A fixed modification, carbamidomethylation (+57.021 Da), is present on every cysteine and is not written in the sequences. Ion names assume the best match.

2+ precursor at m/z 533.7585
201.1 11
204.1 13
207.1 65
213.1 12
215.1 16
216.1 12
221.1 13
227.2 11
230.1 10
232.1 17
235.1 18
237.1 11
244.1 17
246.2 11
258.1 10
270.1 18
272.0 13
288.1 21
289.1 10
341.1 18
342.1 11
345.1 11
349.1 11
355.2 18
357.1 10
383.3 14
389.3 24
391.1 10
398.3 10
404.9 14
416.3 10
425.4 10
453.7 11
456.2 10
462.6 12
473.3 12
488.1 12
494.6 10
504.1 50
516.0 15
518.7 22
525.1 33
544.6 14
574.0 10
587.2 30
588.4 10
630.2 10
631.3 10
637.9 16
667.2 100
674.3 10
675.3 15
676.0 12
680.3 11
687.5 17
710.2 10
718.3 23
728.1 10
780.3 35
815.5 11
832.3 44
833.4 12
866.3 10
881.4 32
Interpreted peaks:
ion	m/z
y2+	232.1
y3+	345.1
y4+	473.3
y4++	237.1
y5+	587.2
y6+	718.3
y7+	832.3
b2+	235.1
b3+	349.1
a2+	207.1
prec-H2O++	525.1
y7+ iso1	833.4
Peptide candidates:
  SFNMNQLGR | 99%
Elemental formula: C44H71N15O14S; Source protein: Probable oxidoreductase YoaE (yoaE, C0SP82); Position in protein: 362-370; Protein's organism: Bacillus subtilis; Precursor neutral mass: 1065.502 Da; Residues whose order the peaks leave open: S1-F2, G8-R9

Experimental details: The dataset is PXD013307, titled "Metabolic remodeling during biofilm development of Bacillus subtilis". The sample was sourced from Bacillus subtilis subsp. subtilis NCIB 3610 = ATCC 6051 = DSM 10. Sample details: strain: NCIB 3610; material: pellicle biofilm cells; time: 32 h. Enzymatic digestion was performed using trypsin. Precursors were fragmented using HCD. The fragment scans are low resolution (about ±0.5 m/z).